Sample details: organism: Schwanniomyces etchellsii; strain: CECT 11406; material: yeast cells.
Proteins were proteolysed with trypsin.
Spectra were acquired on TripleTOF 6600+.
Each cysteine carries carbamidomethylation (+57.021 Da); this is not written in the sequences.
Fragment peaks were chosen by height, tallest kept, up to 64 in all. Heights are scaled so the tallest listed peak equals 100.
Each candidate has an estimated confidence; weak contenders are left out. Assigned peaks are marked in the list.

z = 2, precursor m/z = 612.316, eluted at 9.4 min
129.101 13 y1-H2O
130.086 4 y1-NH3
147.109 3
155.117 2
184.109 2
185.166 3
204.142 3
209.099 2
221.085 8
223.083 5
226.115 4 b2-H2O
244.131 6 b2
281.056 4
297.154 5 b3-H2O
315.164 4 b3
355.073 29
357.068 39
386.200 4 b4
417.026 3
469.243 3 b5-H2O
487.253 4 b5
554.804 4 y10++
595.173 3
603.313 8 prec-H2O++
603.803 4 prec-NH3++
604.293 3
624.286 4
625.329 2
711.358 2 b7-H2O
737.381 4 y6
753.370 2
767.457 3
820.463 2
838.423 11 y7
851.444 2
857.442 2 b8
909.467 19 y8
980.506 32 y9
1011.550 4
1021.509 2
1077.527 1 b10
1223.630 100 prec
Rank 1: DKAATLEQYGK (near certain, 99%)
Chemical formula: C53H86N14O19
Calculated mass: 1222.6194 Da
Share of listed intensity explained: 65%
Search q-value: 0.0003